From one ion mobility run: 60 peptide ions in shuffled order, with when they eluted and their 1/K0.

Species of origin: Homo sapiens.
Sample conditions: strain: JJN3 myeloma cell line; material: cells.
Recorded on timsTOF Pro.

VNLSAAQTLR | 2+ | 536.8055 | 52.4 min | 0.853
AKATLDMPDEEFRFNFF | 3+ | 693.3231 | 104.3 min | 0.847
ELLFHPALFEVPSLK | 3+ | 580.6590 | 102.4 min | 0.870
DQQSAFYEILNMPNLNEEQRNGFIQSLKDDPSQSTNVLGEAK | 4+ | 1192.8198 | 107.3 min | 1.025
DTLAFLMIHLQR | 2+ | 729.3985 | 99.6 min | 1.045
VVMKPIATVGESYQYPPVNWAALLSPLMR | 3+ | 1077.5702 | 113.3 min | 1.114
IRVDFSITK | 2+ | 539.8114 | 62.3 min | 0.847
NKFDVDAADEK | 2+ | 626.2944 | 36.8 min | 0.905
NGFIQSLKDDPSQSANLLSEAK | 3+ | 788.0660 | 78.3 min | 0.941
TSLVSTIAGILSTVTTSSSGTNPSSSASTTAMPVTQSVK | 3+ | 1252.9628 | 115.9 min | 1.241
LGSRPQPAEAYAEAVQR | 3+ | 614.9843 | 54.4 min | 0.843
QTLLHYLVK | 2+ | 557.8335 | 66.9 min | 0.881
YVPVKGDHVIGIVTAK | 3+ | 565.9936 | 57.7 min | 0.842
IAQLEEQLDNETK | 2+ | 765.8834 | 61.3 min | 1.000
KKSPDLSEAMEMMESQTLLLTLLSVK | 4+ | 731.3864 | 115.1 min | 0.928
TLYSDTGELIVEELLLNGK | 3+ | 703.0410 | 113.4 min | 0.969
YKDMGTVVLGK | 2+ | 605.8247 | 49.2 min | 0.904
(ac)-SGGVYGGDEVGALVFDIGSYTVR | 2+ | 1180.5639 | 116.0 min | 1.282
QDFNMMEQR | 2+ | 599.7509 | 53.5 min | 0.887
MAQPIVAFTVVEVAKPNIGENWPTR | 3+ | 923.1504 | 102.2 min | 1.031
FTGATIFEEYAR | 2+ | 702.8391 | 88.4 min | 0.998
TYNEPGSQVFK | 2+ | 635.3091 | 51.2 min | 0.904
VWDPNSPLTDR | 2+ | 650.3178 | 65.1 min | 0.931
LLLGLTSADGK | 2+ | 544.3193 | 71.6 min | 0.875
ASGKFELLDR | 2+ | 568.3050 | 51.5 min | 0.888
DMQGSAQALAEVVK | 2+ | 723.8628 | 82.2 min | 0.980
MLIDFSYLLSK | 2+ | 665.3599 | 108.1 min | 0.949
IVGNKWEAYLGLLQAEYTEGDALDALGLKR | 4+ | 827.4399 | 110.5 min | 1.053
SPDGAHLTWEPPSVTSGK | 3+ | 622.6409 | 68.0 min | 0.817
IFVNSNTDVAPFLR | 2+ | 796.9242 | 91.3 min | 1.041
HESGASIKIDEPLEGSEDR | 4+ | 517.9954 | 54.0 min | 0.847
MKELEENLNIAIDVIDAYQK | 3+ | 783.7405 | 105.1 min | 0.933
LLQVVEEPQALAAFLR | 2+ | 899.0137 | 108.7 min | 1.125
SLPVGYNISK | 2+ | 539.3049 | 57.5 min | 0.829
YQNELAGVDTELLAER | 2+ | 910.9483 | 89.8 min | 1.096
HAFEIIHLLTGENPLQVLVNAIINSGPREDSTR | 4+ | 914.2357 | 118.7 min | 1.078
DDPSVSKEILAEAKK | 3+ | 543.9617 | 55.6 min | 0.799
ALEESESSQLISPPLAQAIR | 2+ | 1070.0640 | 91.2 min | 1.244
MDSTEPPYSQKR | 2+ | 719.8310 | 32.7 min | 0.969
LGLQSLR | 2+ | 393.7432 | 53.5 min | 0.778
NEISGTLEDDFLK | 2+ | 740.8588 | 89.1 min | 0.996
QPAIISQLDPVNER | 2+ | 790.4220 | 80.2 min | 1.016
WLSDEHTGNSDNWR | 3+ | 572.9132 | 53.5 min | 0.795
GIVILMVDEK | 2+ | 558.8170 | 83.6 min | 0.889
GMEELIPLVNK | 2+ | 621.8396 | 90.3 min | 0.912
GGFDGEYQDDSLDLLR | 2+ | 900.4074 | 92.3 min | 1.086
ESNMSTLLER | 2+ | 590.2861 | 59.5 min | 0.894
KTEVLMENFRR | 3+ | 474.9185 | 44.5 min | 0.777
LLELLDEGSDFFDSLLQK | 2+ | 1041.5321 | 117.7 min | 1.197
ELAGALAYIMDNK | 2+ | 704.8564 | 97.0 min | 0.983
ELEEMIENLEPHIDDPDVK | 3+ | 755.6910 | 98.7 min | 0.912
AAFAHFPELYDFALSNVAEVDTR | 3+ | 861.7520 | 107.9 min | 0.988
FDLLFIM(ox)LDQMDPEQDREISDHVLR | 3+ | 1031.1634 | 108.3 min | 1.036
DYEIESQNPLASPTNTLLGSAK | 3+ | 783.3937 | 95.4 min | 0.922
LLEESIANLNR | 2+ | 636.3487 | 70.3 min | 0.915
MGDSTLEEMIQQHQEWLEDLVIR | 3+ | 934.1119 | 112.3 min | 0.993
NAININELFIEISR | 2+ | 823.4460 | 107.8 min | 1.038
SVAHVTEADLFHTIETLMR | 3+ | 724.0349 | 107.7 min | 0.944
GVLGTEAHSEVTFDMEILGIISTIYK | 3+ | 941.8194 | 118.8 min | 1.168
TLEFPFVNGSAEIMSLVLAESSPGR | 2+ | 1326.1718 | 118.7 min | 1.340